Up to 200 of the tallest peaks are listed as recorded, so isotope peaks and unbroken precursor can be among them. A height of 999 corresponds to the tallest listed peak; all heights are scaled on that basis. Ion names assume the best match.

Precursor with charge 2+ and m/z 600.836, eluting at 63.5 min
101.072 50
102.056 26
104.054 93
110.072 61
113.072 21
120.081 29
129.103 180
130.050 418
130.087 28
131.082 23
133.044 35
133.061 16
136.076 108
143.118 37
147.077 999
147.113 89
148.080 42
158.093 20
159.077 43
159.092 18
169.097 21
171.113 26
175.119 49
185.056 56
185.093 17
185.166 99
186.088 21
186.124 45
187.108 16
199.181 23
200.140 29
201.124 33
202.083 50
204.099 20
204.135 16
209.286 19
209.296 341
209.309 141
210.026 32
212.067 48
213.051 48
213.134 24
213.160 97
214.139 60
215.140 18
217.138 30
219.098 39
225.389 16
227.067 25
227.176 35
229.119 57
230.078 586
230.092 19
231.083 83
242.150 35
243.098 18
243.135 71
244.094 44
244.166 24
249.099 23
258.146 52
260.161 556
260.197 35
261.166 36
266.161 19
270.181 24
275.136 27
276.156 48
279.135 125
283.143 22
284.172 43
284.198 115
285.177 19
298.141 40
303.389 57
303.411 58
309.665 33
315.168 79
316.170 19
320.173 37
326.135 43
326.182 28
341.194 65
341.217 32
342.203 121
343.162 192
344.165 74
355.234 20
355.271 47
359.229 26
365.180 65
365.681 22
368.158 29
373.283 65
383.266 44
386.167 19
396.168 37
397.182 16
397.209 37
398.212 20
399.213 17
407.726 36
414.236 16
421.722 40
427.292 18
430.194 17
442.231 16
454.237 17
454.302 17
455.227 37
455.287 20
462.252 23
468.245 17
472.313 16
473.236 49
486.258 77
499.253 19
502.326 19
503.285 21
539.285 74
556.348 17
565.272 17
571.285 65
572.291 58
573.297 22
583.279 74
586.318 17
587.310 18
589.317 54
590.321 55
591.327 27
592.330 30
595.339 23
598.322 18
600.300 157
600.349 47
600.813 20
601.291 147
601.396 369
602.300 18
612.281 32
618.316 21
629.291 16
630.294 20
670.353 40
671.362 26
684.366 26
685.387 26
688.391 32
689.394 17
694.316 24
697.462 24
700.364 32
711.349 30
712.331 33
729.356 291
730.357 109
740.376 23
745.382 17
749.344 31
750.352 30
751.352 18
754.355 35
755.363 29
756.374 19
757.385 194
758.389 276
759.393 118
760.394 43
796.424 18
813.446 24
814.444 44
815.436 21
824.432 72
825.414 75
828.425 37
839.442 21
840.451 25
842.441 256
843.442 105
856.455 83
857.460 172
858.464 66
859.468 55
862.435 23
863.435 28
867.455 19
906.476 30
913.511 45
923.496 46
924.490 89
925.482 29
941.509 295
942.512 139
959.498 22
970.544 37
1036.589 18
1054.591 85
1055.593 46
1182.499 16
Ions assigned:
* 101.072 = imm(Q)
* 102.056 = imm(E)
* 130.050 = y1-NH3
* 131.082 = a2
* 147.077 = y1
* 148.080 = y1 isotope
* 159.077 = b2
* 185.166 = int(IV-CO)
* 186.124 = int(GK)
* 213.160 = int(IV)
* 242.150 = y2-H2O
* 243.135 = y2-NH3
* 258.146 = int(KE)
* 260.161 = y2
* 261.166 = y2 isotope
* 315.168 = int(GKE)
* 316.170 = int(GKE) isotope
* 326.182 = b4-H2O
* 341.217 = y3-H2O
* 342.203 = y3-NH3
* 359.229 = y3
* 365.180 = b7++
* 365.681 = b7++ isotope
* 368.158 = int(EQQ-H2O)
* 386.167 = int(EQQ)
* 421.722 = b8++
* 454.302 = y4-H2O
* 455.227 = b5-H2O
* 455.287 = y4-NH3
* 462.252 = b9-H2O++
* 472.313 = y4
* 473.236 = b5
* 499.253 = int(EQQI)
* 583.279 = b6-H2O
* 711.349 = b7-H2O
* 712.331 = b7-NH3
* 729.356 = b7
* 730.357 = b7 isotope
* 814.444 = a8
* 824.432 = b8-H2O
* 825.414 = b8-NH3
* 840.451 = y7-NH3
* 842.441 = b8
* 843.442 = b8 isotope
* 913.511 = a9
* 923.496 = b9-H2O
* 924.490 = b9-NH3
* 941.509 = b9
* 942.512 = b9 isotope
* 1036.589 = b10-H2O
* 1054.591 = b10
* 1055.593 = b10 isotope
Peptide candidates:
#1 GTGKEQQIVIQ, probability 0.99
Formula: C51H89N15O18
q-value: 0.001
Species: Drosophila melanogaster
Order not fixed by the main ion series: G1-T2, G3-E5

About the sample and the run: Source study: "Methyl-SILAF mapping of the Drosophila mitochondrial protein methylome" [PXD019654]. Material from Drosophila melanogaster was analysed. Digestion: trypsin. The data were collected using HCD fragmentation.